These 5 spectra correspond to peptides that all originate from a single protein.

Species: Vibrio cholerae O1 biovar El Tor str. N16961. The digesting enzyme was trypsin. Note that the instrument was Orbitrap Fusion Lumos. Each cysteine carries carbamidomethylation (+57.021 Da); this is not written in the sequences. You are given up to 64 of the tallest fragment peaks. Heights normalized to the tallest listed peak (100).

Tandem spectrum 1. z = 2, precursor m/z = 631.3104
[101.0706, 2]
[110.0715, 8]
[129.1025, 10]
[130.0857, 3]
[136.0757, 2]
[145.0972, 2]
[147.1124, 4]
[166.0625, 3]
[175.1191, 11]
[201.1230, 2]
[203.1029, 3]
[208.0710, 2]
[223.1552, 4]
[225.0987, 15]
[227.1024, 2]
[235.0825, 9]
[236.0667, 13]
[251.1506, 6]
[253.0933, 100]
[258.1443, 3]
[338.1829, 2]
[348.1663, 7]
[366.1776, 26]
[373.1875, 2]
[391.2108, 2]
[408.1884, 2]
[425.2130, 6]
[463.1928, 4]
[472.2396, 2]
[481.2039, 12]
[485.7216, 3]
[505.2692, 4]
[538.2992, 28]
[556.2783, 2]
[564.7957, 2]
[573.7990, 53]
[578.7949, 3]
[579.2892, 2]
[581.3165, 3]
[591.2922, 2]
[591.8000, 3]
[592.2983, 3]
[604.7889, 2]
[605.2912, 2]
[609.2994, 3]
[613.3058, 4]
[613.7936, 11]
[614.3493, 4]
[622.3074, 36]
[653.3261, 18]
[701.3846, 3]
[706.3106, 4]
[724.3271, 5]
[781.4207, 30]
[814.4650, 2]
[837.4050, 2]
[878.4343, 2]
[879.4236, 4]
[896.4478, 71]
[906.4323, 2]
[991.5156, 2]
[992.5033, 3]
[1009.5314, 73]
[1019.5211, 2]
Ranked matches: {"DHLDKDLSYR": "99%"}
Peak labels:
[101.0706, 2] ?
[110.0715, 8] imm H
[129.1025, 10] ?
[130.0857, 3] ?
[136.0757, 2] imm Y
[145.0972, 2] ?
[147.1124, 4] ?
[166.0625, 3] ?
[175.1191, 11] y(1)
[201.1230, 2] internal LS
[203.1029, 3] ?
[208.0710, 2] ?
[223.1552, 4] internal HL-CO
[225.0987, 15] a(2)
[227.1024, 2] ?
[235.0825, 9] b(2)-H2O
[236.0667, 13] ?
[251.1506, 6] internal HL
[253.0933, 100] b(2)
[258.1443, 3] ?
[338.1829, 2] y(2)
[348.1663, 7] b(3)-H2O
[366.1776, 26] b(3)
[373.1875, 2] ?
[391.2108, 2] y(6)^2
[408.1884, 2] y(3)-NH3
[425.2130, 6] y(3)
[463.1928, 4] b(4)-H2O
[472.2396, 2] internal LDKD
[481.2039, 12] b(4)
[485.7216, 3] ?
[505.2692, 4] y(8)^2
[538.2992, 28] y(4)
[556.2783, 2] ?
[564.7957, 2] y(9)-H2O^2
[573.7990, 53] y(9)^2
[578.7949, 3] ?
[579.2892, 2] ?
[581.3165, 3] ?
[591.2922, 2] b(5)-H2O
[591.8000, 3] ?
[592.2983, 3] ?
[604.7889, 2] ?
[605.2912, 2] ?
[609.2994, 3] b(5)
[613.3058, 4] ?
[613.7936, 11] ?
[614.3493, 4] ?
[622.3074, 36] p-H2O^2
[653.3261, 18] y(5)
[701.3846, 3] ?
[706.3106, 4] b(6)-H2O
[724.3271, 5] b(6)
[781.4207, 30] y(6)
[814.4650, 2] ?
[837.4050, 2] b(7)
[878.4343, 2] y(7)-H2O
[879.4236, 4] y(7)-NH3
[896.4478, 71] y(7)
[906.4323, 2] b(8)-H2O
[991.5156, 2] y(8)-H2O
[992.5033, 3] y(8)-NH3
[1009.5314, 73] y(8)
[1019.5211, 2] ?

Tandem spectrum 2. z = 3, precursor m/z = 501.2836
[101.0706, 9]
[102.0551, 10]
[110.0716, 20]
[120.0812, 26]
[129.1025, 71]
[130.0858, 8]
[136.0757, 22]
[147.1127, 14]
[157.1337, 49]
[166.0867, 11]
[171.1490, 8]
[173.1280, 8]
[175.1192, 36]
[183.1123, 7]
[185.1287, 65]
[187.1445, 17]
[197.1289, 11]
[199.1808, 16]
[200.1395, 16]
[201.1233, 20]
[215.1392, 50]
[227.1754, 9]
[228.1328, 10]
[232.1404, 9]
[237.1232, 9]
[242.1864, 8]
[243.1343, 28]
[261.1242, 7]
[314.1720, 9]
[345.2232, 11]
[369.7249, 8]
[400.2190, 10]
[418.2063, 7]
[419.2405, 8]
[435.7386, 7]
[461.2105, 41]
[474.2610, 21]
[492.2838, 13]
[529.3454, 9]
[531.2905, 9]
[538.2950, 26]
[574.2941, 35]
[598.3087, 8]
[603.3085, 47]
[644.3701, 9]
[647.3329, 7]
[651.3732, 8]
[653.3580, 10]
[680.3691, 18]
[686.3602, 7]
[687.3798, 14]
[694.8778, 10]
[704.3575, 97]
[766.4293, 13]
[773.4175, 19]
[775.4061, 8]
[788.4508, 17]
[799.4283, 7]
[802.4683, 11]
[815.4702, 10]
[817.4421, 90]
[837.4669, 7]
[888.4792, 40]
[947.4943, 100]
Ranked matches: {"LEAIKPYIIGNDR": "99%"}
Peak labels:
[101.0706, 9] ?
[102.0551, 10] imm E
[110.0716, 20] ?
[120.0812, 26] ?
[129.1025, 71] ?
[130.0858, 8] ?
[136.0757, 22] imm Y
[147.1127, 14] ?
[157.1337, 49] ?
[166.0867, 11] ?
[171.1490, 8] ?
[173.1280, 8] ?
[175.1192, 36] y(1)
[183.1123, 7] ?
[185.1287, 65] ?
[187.1445, 17] ?
[197.1289, 11] ?
[199.1808, 16] ?
[200.1395, 16] ?
[201.1233, 20] ?
[215.1392, 50] a(2)
[227.1754, 9] ?
[228.1328, 10] ?
[232.1404, 9] ?
[237.1232, 9] ?
[242.1864, 8] ?
[243.1343, 28] b(2)
[261.1242, 7] ?
[314.1720, 9] b(3)
[345.2232, 11] ?
[369.7249, 8] ?
[400.2190, 10] ?
[418.2063, 7] ?
[419.2405, 8] ?
[435.7386, 7] ?
[461.2105, 41] y(4)
[474.2610, 21] ?
[492.2838, 13] ?
[529.3454, 9] ?
[531.2905, 9] ?
[538.2950, 26] y(9)^2
[574.2941, 35] y(5)
[598.3087, 8] ?
[603.3085, 47] ?
[644.3701, 9] ?
[647.3329, 7] ?
[651.3732, 8] ?
[653.3580, 10] ?
[680.3691, 18] ?
[686.3602, 7] ?
[687.3798, 14] y(6)
[694.8778, 10] y(12)^2
[704.3575, 97] ?
[766.4293, 13] ?
[773.4175, 19] ?
[775.4061, 8] ?
[788.4508, 17] ?
[799.4283, 7] ?
[802.4683, 11] ?
[815.4702, 10] b(7)
[817.4421, 90] ?
[837.4669, 7] ?
[888.4792, 40] ?
[947.4943, 100] y(8)

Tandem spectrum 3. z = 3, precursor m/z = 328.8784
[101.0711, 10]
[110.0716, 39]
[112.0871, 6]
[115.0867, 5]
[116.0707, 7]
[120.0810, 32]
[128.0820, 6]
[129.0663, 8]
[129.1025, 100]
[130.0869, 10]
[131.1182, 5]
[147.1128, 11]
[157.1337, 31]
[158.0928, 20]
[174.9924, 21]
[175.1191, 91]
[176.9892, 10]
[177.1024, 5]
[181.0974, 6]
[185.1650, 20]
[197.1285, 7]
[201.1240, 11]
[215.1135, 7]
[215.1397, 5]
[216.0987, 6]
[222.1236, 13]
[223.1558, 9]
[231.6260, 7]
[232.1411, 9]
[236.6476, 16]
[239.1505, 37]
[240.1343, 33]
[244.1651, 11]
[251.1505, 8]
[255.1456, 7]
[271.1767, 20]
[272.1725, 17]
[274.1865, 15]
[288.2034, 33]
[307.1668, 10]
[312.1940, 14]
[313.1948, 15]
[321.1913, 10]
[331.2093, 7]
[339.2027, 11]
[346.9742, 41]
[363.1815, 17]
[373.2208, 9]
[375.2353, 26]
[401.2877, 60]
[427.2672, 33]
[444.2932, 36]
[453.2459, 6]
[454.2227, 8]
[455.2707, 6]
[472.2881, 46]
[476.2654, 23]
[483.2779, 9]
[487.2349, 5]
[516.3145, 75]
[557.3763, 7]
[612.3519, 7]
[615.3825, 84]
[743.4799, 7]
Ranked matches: {"IQKVDILR": "99%"}
Peak labels:
[101.0711, 10] imm Q
[110.0716, 39] ?
[112.0871, 6] imm R-NH3
[115.0867, 5] ?
[116.0707, 7] ?
[120.0810, 32] ?
[128.0820, 6] ?
[129.0663, 8] ?
[129.1025, 100] ?
[130.0869, 10] ?
[131.1182, 5] ?
[147.1128, 11] ?
[157.1337, 31] ?
[158.0928, 20] y(1)-NH3
[174.9924, 21] ?
[175.1191, 91] y(1)
[176.9892, 10] ?
[177.1024, 5] ?
[181.0974, 6] ?
[185.1650, 20] ?
[197.1285, 7] ?
[201.1240, 11] ?
[215.1135, 7] ?
[215.1397, 5] ?
[216.0987, 6] ?
[222.1236, 13] ?
[223.1558, 9] ?
[231.6260, 7] ?
[232.1411, 9] ?
[236.6476, 16] ?
[239.1505, 37] ?
[240.1343, 33] ?
[244.1651, 11] ?
[251.1505, 8] ?
[255.1456, 7] ?
[271.1767, 20] y(2)-NH3
[272.1725, 17] ?
[274.1865, 15] ?
[288.2034, 33] y(2)
[307.1668, 10] ?
[312.1940, 14] ?
[313.1948, 15] ?
[321.1913, 10] ?
[331.2093, 7] ?
[339.2027, 11] ?
[346.9742, 41] ?
[363.1815, 17] ?
[373.2208, 9] ?
[375.2353, 26] ?
[401.2877, 60] y(3)
[427.2672, 33] y(7)-H2O^2
[444.2932, 36] ?
[453.2459, 6] ?
[454.2227, 8] ?
[455.2707, 6] ?
[472.2881, 46] ?
[476.2654, 23] ?
[483.2779, 9] ?
[487.2349, 5] ?
[516.3145, 75] y(4)
[557.3763, 7] ?
[612.3519, 7] ?
[615.3825, 84] y(5)
[743.4799, 7] y(6)

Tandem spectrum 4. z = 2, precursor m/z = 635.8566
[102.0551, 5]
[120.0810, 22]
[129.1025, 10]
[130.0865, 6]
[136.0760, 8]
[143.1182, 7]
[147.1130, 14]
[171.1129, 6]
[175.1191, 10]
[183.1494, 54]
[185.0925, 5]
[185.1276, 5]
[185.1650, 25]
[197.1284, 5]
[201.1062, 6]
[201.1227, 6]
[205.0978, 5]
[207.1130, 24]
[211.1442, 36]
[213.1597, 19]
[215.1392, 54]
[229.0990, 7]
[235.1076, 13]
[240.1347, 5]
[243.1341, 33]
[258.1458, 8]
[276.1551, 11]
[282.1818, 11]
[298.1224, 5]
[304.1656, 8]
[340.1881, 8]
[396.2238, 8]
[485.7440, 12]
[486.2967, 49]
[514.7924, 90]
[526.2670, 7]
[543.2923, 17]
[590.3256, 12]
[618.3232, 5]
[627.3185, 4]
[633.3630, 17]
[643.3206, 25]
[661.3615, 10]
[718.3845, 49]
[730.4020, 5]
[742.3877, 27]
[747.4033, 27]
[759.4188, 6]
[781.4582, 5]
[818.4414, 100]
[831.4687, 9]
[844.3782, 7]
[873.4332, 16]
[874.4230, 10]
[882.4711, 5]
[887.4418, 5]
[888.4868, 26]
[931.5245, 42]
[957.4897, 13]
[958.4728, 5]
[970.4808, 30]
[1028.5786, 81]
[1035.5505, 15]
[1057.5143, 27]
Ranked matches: {"IEPLANFPIEK": "99%"}
Peak labels:
[102.0551, 5] imm E
[120.0810, 22] imm F
[129.1025, 10] y(1)-H2O
[130.0865, 6] y(1)-NH3
[136.0760, 8] ?
[143.1182, 7] ?
[147.1130, 14] y(1)
[171.1129, 6] ?
[175.1191, 10] ?
[183.1494, 54] internal PL-CO
[185.0925, 5] ?
[185.1276, 5] internal LA
[185.1650, 25] ?
[197.1284, 5] ?
[201.1062, 6] ?
[201.1227, 6] ?
[205.0978, 5] ?
[207.1130, 24] ?
[211.1442, 36] internal PL
[213.1597, 19] ?
[215.1392, 54] a(2)
[229.0990, 7] ?
[235.1076, 13] ?
[240.1347, 5] ?
[243.1341, 33] b(2)
[258.1458, 8] y(2)-H2O
[276.1551, 11] y(2)
[282.1818, 11] internal PLA
[298.1224, 5] ?
[304.1656, 8] ?
[340.1881, 8] b(3)
[396.2238, 8] internal PLAN
[485.7440, 12] ?
[486.2967, 49] y(4)
[514.7924, 90] y(9)^2
[526.2670, 7] ?
[543.2923, 17] internal PLANF
[590.3256, 12] ?
[618.3232, 5] ?
[627.3185, 4] ?
[633.3630, 17] y(5)
[643.3206, 25] ?
[661.3615, 10] ?
[718.3845, 49] ?
[730.4020, 5] ?
[742.3877, 27] ?
[747.4033, 27] y(6)
[759.4188, 6] ?
[781.4582, 5] ?
[818.4414, 100] y(7)
[831.4687, 9] ?
[844.3782, 7] ?
[873.4332, 16] ?
[874.4230, 10] ?
[882.4711, 5] b(8)
[887.4418, 5] ?
[888.4868, 26] ?
[931.5245, 42] y(8)
[957.4897, 13] ?
[958.4728, 5] ?
[970.4808, 30] ?
[1028.5786, 81] y(9)
[1035.5505, 15] ?
[1057.5143, 27] ?

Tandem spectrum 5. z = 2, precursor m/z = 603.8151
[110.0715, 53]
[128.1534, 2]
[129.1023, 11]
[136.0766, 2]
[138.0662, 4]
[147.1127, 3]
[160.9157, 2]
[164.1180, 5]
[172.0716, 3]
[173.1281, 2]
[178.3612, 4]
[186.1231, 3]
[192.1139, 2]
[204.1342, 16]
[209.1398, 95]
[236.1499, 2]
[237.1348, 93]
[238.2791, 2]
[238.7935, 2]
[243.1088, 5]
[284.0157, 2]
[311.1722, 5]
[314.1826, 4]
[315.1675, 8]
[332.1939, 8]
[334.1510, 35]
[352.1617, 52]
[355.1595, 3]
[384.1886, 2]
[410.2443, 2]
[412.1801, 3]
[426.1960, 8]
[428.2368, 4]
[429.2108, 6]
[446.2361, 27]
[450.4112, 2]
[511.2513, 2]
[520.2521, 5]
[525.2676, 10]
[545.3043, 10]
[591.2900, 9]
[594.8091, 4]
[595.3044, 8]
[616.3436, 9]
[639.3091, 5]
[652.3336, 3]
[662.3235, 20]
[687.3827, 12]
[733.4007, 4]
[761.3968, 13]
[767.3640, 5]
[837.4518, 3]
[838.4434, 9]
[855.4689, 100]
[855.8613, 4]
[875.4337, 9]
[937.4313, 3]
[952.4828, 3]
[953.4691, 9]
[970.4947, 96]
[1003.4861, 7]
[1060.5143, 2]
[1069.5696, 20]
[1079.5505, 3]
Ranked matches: {"HVDPAAAVNQGK": "99%"}
Peak labels:
[110.0715, 53] imm H
[128.1534, 2] ?
[129.1023, 11] y(1)-H2O
[136.0766, 2] ?
[138.0662, 4] ?
[147.1127, 3] y(1)
[160.9157, 2] ?
[164.1180, 5] ?
[172.0716, 3] ?
[173.1281, 2] ?
[178.3612, 4] ?
[186.1231, 3] y(2)-H2O
[192.1139, 2] ?
[204.1342, 16] y(2)
[209.1398, 95] a(2)
[236.1499, 2] ?
[237.1348, 93] b(2)
[238.2791, 2] ?
[238.7935, 2] ?
[243.1088, 5] internal NQ
[284.0157, 2] ?
[311.1722, 5] internal PAAA
[314.1826, 4] y(3)-H2O
[315.1675, 8] y(3)-NH3
[332.1939, 8] y(3)
[334.1510, 35] b(3)-H2O
[352.1617, 52] b(3)
[355.1595, 3] internal DPAA
[384.1886, 2] ?
[410.2443, 2] ?
[412.1801, 3] ?
[426.1960, 8] ?
[428.2368, 4] y(9)^2
[429.2108, 6] y(4)-NH3
[446.2361, 27] y(4)
[450.4112, 2] ?
[511.2513, 2] ?
[520.2521, 5] b(5)
[525.2676, 10] ?
[545.3043, 10] y(5)
[591.2900, 9] b(6)
[594.8091, 4] p-H2O^2
[595.3044, 8] p-NH3^2
[616.3436, 9] y(6)
[639.3091, 5] ?
[652.3336, 3] ?
[662.3235, 20] b(7)
[687.3827, 12] y(7)
[733.4007, 4] a(8)
[761.3968, 13] b(8)
[767.3640, 5] ?
[837.4518, 3] ?
[838.4434, 9] y(9)-NH3
[855.4689, 100] y(9)
[855.8613, 4] ?
[875.4337, 9] b(9)
[937.4313, 3] ?
[952.4828, 3] y(10)-H2O
[953.4691, 9] y(10)-NH3
[970.4947, 96] y(10)
[1003.4861, 7] b(10)
[1060.5143, 2] b(11)
[1069.5696, 20] y(11)
[1079.5505, 3] ?

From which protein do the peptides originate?
Succinate dehydrogenase iron-sulfur subunit (VC_2657, Q9KNS4).

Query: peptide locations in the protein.
IQKVDILR (6-13), DHLDKDLSYR (46-55), IEPLANFPIEK (91-101), LEAIKPYIIGNDR (114-126), HVDPAAAVNQGK (218-229).

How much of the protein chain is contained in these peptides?
Residue count: 54 covered of 252 total (21%).